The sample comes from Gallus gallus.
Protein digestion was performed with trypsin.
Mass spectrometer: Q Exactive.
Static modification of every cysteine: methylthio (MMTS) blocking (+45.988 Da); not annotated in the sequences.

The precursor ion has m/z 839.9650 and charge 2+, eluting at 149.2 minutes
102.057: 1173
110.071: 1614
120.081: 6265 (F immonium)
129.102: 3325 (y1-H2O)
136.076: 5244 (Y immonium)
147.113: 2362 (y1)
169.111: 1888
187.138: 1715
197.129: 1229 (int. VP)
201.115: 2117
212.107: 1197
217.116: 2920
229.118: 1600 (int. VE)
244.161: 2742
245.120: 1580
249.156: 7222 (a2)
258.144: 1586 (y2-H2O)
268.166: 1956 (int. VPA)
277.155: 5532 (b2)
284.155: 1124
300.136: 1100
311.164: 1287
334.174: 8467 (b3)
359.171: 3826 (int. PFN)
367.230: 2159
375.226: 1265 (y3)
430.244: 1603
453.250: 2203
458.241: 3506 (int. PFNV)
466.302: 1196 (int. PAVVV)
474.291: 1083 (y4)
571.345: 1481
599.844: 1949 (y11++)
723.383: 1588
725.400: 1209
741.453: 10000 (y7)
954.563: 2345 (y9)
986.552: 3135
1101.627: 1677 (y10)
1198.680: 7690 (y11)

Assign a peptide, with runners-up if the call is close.
LYGFPFNVPAVVVEK
ID confidence: confident, 99%